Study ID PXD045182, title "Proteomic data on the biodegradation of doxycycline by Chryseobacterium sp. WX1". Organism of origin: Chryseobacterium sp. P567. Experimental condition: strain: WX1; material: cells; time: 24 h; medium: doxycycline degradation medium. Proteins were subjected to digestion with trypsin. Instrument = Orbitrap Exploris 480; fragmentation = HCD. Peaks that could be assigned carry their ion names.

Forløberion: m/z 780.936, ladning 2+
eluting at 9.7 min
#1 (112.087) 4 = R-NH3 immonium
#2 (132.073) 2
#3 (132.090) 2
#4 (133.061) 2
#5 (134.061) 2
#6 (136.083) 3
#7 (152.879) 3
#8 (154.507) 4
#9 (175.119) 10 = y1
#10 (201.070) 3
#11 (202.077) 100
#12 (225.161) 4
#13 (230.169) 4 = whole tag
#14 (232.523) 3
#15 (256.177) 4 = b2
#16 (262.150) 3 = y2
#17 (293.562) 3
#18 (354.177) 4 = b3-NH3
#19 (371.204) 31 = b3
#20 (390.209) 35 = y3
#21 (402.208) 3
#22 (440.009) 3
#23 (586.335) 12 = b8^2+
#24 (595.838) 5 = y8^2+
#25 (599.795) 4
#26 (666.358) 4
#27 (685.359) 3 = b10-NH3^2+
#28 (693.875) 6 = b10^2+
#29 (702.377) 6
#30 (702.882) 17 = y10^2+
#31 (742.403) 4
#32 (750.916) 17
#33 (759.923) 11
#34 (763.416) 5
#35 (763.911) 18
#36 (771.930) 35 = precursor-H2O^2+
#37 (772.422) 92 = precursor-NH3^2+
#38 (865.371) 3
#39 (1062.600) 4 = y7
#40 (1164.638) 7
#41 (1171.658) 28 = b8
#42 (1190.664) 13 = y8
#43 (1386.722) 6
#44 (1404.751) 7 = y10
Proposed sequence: RVDQLK[TMT6plex]SDQSR, very high, 99%
Modified residues: a TMT 6/10/11-plex tag on K6
Elemental formula: C61[13C]4H114N21[15N]O22
Calculated monoisotopic mass: 1559.8583 Da
Intensity explained: 59%
Protein match: Keratin, type II cytoskeletal 1 (KRT1, P04264)
Precursor neutral mass: 1559.857 Da
Residues the ladder does not order: L5-D8